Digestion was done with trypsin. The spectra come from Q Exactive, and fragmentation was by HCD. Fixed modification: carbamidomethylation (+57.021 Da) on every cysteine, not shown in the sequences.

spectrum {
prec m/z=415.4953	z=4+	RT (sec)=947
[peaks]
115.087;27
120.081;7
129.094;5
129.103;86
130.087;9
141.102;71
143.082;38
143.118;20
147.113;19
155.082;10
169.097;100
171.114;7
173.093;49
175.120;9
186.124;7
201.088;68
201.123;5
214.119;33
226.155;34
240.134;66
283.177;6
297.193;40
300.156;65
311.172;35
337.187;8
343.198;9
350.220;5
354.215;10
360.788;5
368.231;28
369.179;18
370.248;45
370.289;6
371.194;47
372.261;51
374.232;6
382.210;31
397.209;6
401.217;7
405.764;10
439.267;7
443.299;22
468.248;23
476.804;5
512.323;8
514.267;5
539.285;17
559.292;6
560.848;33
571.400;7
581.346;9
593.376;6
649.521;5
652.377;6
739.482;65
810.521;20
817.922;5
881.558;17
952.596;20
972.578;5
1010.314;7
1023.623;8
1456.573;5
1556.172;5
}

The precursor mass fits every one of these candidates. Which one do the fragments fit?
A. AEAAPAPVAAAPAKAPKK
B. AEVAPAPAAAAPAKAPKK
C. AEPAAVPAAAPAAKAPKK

B: AEVAPAPAAAAPAKAPKK. Matched ions (b and y): 12 for A, 20 for B and 16 for C.

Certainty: secure, 99%
Fragment assignments:
* 147.113 = y1
* 372.261 = y3
* 443.299 = y4
* 571.400 = y5
* 739.482 = y7
* 370.248 = y7++
* 810.521 = y8
* 405.764 = y8++
* 881.558 = y9
* 952.596 = y10
* 476.804 = y10++
* 1023.623 = y11
* 512.323 = y11++
* 560.848 = y12++
* 374.232 = y12+++
* 201.088 = b2
* 300.156 = b3
* 371.194 = b4
* 468.248 = b5
* 539.285 = b6
* 129.103 = y1-H2O
* 130.087 = y1-NH3
* 173.093 = a2
* 343.198 = a4
* 115.087 = int. AA-CO
* 141.102 = int. AP-CO
* 143.082 = int. AA
* 143.118 = int. VA-CO
* 169.097 = int. AP
* 171.114 = int. VA
* 214.119 = int. AAA
* 226.155 = int. PK
* 240.134 = int. APA
* 297.193 = int. PAK
* 311.172 = int. APAA
* 337.187 = int. APAP
* 368.231 = int. APAK
* 382.210 = int. PAAAA
* 397.209 = int. EVAP
* 593.376 = int. PAKAPK